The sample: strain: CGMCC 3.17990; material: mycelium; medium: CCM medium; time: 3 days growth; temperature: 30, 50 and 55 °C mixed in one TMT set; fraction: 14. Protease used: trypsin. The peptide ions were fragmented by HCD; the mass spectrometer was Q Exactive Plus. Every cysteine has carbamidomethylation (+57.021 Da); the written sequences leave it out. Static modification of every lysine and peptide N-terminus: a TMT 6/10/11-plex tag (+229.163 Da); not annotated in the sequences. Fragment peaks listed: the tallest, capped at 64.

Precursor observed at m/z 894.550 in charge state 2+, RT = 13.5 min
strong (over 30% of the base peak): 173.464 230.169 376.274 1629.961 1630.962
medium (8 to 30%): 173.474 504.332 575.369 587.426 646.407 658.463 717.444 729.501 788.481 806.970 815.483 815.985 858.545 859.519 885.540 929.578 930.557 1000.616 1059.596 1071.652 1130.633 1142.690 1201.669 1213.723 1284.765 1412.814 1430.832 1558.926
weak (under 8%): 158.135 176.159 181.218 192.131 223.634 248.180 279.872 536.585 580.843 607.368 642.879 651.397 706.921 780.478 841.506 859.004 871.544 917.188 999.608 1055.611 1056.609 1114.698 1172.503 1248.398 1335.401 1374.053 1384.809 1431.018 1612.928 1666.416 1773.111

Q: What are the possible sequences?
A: KAAEAAAAAAQK
How sure: 99%

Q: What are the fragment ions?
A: 230.169 is cleaved tag, 376.274 is y1, 504.332 is y2, 575.369 is y3, 587.426 is b1, 607.368 is b9++, 642.879 is b10++, 646.407 is y4, 658.463 is b2, 706.921 is b11++, 717.444 is y5, 729.501 is b3, 788.481 is y6, 858.545 is b4, 859.519 is y7, 885.540 is p-H2O++, 929.578 is b5, 930.557 is y8, 1000.616 is b6, 1059.596 is y9, 1071.652 is b7, 1114.698 is a8, 1130.633 is y10, 1142.690 is b8, 1201.669 is y11, 1213.723 is b9, 1284.765 is b10, 1412.814 is b11

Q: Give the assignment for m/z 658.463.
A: m/z 658.463 = b2; the first 2 residues (KA), charge 1+.